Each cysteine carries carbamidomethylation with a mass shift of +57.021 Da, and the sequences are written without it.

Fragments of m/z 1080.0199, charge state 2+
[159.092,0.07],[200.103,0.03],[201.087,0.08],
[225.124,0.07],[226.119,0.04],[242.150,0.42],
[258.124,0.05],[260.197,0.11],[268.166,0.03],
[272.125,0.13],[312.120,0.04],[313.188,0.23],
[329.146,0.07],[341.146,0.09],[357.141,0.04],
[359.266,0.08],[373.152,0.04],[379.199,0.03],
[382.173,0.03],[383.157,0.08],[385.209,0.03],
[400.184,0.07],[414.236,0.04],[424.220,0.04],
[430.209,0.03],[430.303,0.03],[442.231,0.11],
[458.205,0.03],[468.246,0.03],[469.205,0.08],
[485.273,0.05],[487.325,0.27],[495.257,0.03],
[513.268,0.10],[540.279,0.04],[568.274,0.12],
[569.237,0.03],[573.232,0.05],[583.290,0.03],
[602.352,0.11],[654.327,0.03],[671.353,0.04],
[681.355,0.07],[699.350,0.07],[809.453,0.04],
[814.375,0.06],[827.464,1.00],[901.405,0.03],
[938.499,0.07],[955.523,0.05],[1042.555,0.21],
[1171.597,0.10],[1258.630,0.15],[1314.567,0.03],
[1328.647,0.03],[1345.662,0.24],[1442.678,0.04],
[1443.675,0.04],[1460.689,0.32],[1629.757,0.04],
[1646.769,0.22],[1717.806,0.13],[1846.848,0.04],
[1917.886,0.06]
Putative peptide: LQAEAWDSSESQPQDGAVLK (99%)
Modifications: none
Elemental formula: C92H143N25O35
Mass error: +3.4 ppm
Intensity explained: 90%
Protein match: ATP-dependent RNA helicase (Ddx18, A0A9J7JSD0)
Organism: Cricetulus griseus
Precursor neutral mass: 2158.025 Da
Peak assignments:
159.09  imm. W
200.10  internal-QA
201.09  internal-AE
225.12  b2-NH3
226.12  internal-QP
242.15  b2
258.12  internal-AW
260.20  y2
272.13  internal-AEA
313.19  b3
329.15  internal-QAE
341.15  internal-PQD
359.27  y3
373.15  internal-AWD
400.18  internal-QAEA
414.24  a4
424.22  b4-H2O
430.30  y4
442.23  b4
458.21  internal-AEAW
469.21  internal-QPQD
485.27  a5
487.33  y5
495.26  b5-H2O
513.27  b5
568.27  internal-PQDGAV
602.35  y6
671.35  a6
699.35  b6
809.45  y8-H2O
814.38  b7
827.46  y8
901.41  b8
938.50  y9-NH3
955.52  y9
1042.56  y10
1171.60  y11
1258.63  y12
1314.57  b12-H2O
1328.65  y13-NH3
1345.66  y13
1442.68  y14-H2O
1443.68  y14-NH3
1460.69  y14
1646.77  y15
1717.81  y16
1846.85  y17
1917.89  y18

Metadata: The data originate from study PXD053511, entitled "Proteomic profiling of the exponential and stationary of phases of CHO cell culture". In terms of species, the sample is from Cricetulus griseus. Recorded for this sample: strain: CHO-K1GS (non-antibody producing); material: cell pellet; medium: CD FortiCHO with 4 mM L-glutamine; treatment: cycloheximide before harvest; dose: 100 µg/ml for 5 min; time: 96 h (exponential phase). Proteins were cut into peptides with trypsin. Measured on Orbitrap Eclipse (HCD).